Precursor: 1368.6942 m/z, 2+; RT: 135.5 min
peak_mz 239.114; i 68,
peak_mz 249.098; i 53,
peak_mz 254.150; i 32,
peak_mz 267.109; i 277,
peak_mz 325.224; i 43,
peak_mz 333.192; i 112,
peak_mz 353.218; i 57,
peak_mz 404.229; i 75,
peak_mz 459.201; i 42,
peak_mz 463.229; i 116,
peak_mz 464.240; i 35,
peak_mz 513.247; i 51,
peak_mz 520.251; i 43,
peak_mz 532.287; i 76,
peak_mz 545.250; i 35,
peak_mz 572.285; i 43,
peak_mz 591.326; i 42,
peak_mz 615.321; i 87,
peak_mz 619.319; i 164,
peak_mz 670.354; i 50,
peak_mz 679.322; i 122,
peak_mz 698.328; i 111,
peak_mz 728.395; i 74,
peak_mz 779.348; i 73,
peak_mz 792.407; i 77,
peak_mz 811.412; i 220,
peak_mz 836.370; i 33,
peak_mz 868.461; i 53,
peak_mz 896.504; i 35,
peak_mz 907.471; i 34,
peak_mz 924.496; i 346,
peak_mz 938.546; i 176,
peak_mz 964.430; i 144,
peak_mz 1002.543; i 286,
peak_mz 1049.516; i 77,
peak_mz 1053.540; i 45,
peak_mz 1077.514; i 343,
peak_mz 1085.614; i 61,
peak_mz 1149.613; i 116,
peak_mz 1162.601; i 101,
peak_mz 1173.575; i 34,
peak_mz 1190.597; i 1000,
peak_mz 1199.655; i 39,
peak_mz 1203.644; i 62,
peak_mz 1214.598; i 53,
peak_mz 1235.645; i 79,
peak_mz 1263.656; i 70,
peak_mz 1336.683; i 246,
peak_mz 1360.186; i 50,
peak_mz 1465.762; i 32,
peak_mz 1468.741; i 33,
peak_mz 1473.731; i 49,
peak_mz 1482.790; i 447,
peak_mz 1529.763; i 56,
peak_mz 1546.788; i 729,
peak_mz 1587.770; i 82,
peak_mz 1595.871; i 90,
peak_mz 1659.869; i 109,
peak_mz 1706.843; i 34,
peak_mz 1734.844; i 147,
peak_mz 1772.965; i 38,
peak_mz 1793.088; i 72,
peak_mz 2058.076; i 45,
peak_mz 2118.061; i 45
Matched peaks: 333.192 [y2]; 404.229 [y3]; 532.287 [y4]; 679.322 [y5]; 792.407 [y6]; 1002.543 [y8]; 1149.613 [y9]; 1263.656 [y10]; 1546.788 [y12]; 1659.869 [y13]; 1772.965 [y14]; 2118.061 [y17]; 1235.645 [y21^2]; 267.109 [b2]; 463.229 [b4]; 520.251 [b5]; 619.319 [b6]; 779.348 [b7]; 836.370 [b8]; 964.430 [b9]; 1077.514 [b10]; 1190.597 [b11]; 1473.731 [b13]; 1587.770 [b14]; 1734.844 [b15]; 2058.076 [b18]; 615.321 [y5-CH4SO]; 938.546 [y8-CH4SO]; 1085.614 [y9-CH4SO]; 1199.655 [y10-CH4SO]; 1482.790 [y12-CH4SO]; 1529.763 [y12-NH3]; 1595.871 [y13-CH4SO]; 1203.644 [y21-CH4SO^2]; 249.098 [b2-H2O]; 1173.575 [b11-NH3]; 239.114 [a2]; 591.326 [a6]; 1049.516 [a10]; 1162.601 [a11]; 1706.843 [a15]; 1360.186 [precursor-NH3^2]; 254.150 [int(PVG)]; 353.218 [int(PVGV)]; 459.201 [int(C[Carbamidomethyl]GQI)]; 513.247 [int(PVGVC[Carbamidomethyl])]; 545.250 [int(PWNF)]; 670.354 [int(PLLM[Oxidation]QA)]
Assignment: HEPVGVC[Carbamidomethyl]GQIIPWNFPLLM[Oxidation]QAWK (99%)
Modified residues: carbamidomethylation on C7 and oxidation on M19
Calculated mass: 2735.3716 Da
Mass error: +0.8 ppm
Cleavages seen: 17 of 22
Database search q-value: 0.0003
Protein: Aldehyde dehydrogenase, mitochondrial (Aldh2, P11884)
Measured neutral mass: 2735.374 Da

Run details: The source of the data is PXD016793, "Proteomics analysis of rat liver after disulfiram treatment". The biological source of the sample is Rattus norvegicus. Peptides were produced with trypsin as the protease. These are HCD spectra acquired on Q Exactive.